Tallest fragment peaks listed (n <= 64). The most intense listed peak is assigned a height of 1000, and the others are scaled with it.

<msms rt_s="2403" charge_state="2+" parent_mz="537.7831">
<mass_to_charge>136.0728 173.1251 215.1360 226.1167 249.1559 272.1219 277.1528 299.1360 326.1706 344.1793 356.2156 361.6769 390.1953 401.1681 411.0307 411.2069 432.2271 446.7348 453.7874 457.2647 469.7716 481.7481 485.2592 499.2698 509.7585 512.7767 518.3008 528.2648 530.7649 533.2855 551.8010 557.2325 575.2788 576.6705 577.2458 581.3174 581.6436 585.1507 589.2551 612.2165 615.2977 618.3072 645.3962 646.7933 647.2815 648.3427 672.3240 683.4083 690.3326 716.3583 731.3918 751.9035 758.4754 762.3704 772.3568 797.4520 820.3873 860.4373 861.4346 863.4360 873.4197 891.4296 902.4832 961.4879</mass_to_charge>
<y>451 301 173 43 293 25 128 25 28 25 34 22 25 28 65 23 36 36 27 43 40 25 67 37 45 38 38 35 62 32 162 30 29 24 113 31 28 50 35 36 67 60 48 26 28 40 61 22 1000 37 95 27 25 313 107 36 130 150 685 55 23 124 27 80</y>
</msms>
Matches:
1) LTELVEENK, 90%
Modified residues: none; Formula: C46H79N11O18; Calculated mass: 1073.5605 Da; Explained intensity: 11%; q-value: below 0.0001; From protein: Cell division protein FtsZ (ftsZ, A0A1N5U8W9)
Fragment matches:
215.1360	b2
860.4373	y7
731.3918	y6
961.4879	y8
618.3072	y5
457.2647	b4
326.1706	b3-H2O
344.1793	b3
390.1953	y3

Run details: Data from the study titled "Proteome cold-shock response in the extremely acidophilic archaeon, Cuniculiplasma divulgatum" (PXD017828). The sample was sourced from Cuniculiplasma divulgatum. Experimental condition: strain: S5 (JCM 30642T); material: cells; medium: modified DSMZ medium 88. Digestion enzyme: trypsin.